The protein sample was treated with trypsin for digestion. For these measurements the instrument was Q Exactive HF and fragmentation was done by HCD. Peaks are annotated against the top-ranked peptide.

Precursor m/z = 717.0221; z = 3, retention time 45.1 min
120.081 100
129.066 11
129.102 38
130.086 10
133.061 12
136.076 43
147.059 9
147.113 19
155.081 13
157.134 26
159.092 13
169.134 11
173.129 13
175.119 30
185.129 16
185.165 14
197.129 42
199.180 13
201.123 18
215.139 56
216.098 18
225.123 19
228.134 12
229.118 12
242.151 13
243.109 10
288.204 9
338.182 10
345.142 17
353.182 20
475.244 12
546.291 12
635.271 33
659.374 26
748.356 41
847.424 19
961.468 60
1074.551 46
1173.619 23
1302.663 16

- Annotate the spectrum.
  - y(1) +R, 175.119
- y(2) +Y, 338.182
- y(3) +H, 475.244
- y(4) +C[Carbamidomethyl], 635.271
- y(5) +I, 748.356
- y(6) +V, 847.424
- y(7) +N, 961.468
- y(8) +I, 1074.551
- y(9) +V, 1173.619
- y(10) +E, 1302.663
- b(2)-H2O, 225.123
- b(3)-H2O, 353.182
- a(2), 215.139
- internal-EV-CO, 201.123
- internal-SQ, 216.098
- internal-IN, 228.134
- internal-EV, 229.118
- internal-LQ, 242.151
- internal-QN, 243.109
- internal-SQE, 345.142
- imm F, 120.081
- imm Y, 136.076

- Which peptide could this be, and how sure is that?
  {"ELQNFSQEVINVIC[Carbamidomethyl]HYR": "99%"}